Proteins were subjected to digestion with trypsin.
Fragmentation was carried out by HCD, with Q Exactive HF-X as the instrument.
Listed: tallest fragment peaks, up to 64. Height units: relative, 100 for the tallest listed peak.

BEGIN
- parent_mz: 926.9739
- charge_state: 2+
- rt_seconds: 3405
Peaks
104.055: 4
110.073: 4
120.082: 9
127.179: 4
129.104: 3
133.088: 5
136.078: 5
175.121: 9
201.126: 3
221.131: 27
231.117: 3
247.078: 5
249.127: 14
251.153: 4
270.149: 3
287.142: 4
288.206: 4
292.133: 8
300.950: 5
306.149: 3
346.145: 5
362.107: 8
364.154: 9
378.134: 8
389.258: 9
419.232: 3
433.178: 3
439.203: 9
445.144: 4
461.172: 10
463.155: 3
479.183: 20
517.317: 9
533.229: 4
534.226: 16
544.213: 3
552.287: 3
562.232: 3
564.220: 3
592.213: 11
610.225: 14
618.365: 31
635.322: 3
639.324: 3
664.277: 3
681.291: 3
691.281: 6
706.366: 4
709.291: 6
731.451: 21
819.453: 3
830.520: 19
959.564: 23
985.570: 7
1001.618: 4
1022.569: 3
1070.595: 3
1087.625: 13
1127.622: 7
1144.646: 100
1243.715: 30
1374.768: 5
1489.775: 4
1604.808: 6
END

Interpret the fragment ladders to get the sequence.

A precursor at m/z 926.9739 with charge 2+ means a neutral mass of 1851.933 Da.

In the y series, reading runs from the C-terminus and begins at water plus a proton (19.018):
y1 175.121: +156.103 = R
y2 288.206: +113.085 = L/I
y3 389.258: +101.052 = T
y4 517.317: +128.059 = Q
y5 618.365: +101.048 = T
y6 731.451: +113.086 = L/I
y7 830.520: +99.069 = V
y8 959.564: +129.044 = E
y9 1087.625: +128.061 = Q
y10 1144.646: +57.021 = G
y11 1243.715: +99.069 = V
y12 1374.768: +131.053 = M
y14 1604.808: +230.040 = a gap consistent with D + D
Whole peptide (MH+) minus the last y ion: 248.13 = maybe F + T; order not shown

Starting from a proton (1.007), the b series reads from the N-terminus:
b2 249.127: +248.120 = maybe F + T; order not shown
b3 364.154: +115.027 = D
b4 479.183: +115.029 = D
b5 610.225: +131.042 = M
b6 709.291: +99.066 = V

What the steps support is [gap 248.120]DDMVGQEVLTQTLR; they leave the rest open. L = Leu or Ile.

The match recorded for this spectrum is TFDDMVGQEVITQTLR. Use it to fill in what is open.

- TF: calculated 248.116, observed 248.120
Its calculated mass is 1851.904 Da, and the precursor gives 1851.933.

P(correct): 99%
Peak annotations:
* 1144.646 = y10
* 618.365 = y5
* 1243.715 = y11
* 221.131 = a2
* 959.564 = y8
* 731.451 = y6
* 479.183 = b4
* 830.520 = y7
* 249.127 = b2
* 610.225 = b5
* 1087.625 = y9
* 592.213 = b5-H2O
* 461.172 = b4-H2O
* 517.317 = y4
* 120.082 = F immonium
* 364.154 = b3
* 175.121 = y1
* 389.258 = y3
* 362.107 = int. DDM
* 378.134 = int. FDD
* 1127.622 = y10-NH3
* 691.281 = b6-H2O
* 709.291 = b6
* 1604.808 = y14
* 1374.768 = y12
* 247.078 = int. DM
* 346.145 = b3-H2O
* 104.055 = M immonium
* 1489.775 = y13
* 288.206 = y2
* 1070.595 = y9-NH3
* 231.117 = b2-H2O